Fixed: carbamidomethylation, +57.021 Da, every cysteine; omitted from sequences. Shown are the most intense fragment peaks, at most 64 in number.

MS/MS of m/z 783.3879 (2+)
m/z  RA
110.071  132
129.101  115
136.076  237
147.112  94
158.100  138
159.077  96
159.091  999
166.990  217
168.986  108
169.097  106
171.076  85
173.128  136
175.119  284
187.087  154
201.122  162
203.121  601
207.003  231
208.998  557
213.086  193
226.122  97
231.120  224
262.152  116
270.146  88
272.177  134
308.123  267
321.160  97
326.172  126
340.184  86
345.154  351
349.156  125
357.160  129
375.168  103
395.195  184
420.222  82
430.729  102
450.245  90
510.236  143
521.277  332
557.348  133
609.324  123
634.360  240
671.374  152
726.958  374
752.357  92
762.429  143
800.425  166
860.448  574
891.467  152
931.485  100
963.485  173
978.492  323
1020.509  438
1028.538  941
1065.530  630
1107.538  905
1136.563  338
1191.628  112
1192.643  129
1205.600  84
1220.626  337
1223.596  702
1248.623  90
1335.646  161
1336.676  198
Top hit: MVSGYPAPEITWSK - 99%
Modifications: none | Calculated monoisotopic mass: 1564.7596 Da | Measured neutral mass: 1564.761 Da | Stretches of unproven order: M1-V2, P8-E9, W12-S13
Ion assignments:
mz,ion
129.101,y_1-H2O
136.076,immonium Y
147.112,y_1
159.091,immonium W
203.121,a_2
231.120,b_2
308.123,int. SGY
340.184,int. PEI
357.160,b_4-H2O
375.168,b_4
420.222,y_3
430.729,y_7++
521.277,y_4
609.324,int. PAPEIT
634.360,y_5
860.448,y_7
931.485,y_8
1028.538,y_9
1248.623,y_11
1335.646,y_12

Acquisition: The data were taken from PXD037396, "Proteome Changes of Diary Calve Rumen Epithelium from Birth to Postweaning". Sample species: Bos taurus. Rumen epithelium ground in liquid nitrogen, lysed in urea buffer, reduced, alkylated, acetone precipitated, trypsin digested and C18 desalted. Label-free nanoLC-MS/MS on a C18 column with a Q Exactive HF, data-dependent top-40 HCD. Sample details: strain: Holstein; material: rumen epithelium. The peptides result from digestion with trypsin. Fragment spectra were generated by HCD and measured on Q Exactive HF.